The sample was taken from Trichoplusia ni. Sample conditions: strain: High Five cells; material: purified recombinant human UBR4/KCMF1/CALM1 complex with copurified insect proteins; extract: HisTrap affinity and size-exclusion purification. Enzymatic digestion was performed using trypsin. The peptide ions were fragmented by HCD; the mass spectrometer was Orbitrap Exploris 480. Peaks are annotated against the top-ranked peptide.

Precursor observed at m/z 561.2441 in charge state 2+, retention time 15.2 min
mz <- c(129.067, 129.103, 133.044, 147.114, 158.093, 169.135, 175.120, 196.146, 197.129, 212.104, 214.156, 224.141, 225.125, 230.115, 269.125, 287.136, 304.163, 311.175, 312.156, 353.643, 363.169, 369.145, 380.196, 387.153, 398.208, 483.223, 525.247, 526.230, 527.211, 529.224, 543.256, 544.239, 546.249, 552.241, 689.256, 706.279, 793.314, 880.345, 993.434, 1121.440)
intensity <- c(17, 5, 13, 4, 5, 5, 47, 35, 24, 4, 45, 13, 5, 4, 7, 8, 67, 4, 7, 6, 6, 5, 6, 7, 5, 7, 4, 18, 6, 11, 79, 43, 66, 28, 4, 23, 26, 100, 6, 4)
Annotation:
  175.12 y1 +R
  546.25 y4 +PNC[Carbamidomethyl]
  706.28 y5 +C[Carbamidomethyl]
  353.64 y5++
  793.31 y6 +S
  880.35 y7 +S
  993.43 y8 +I
  158.09 y1-NH3
  529.22 y4-NH3
  689.26 y5-NH3
  224.14 b2-H2O
  225.13 b2-NH3
  311.18 b3-H2O
  312.16 b3-NH3
  398.21 b4-H2O
  214.16 a2
  552.24 parent-H2O++
  212.10 internal-PN
  133.04 imm C(cam)
Possible sequences:
* QISSC[Carbamidomethyl]PNC[Carbamidomethyl]R (0.99)
Mods: carbamidomethylation on C5 and carbamidomethylation on C8
Elemental formula: C42H72N16O16S2
Taxon: Trichoplusia ni
Neutral mass: 1120.474 Da
Residues the ladder does not order: P6-C8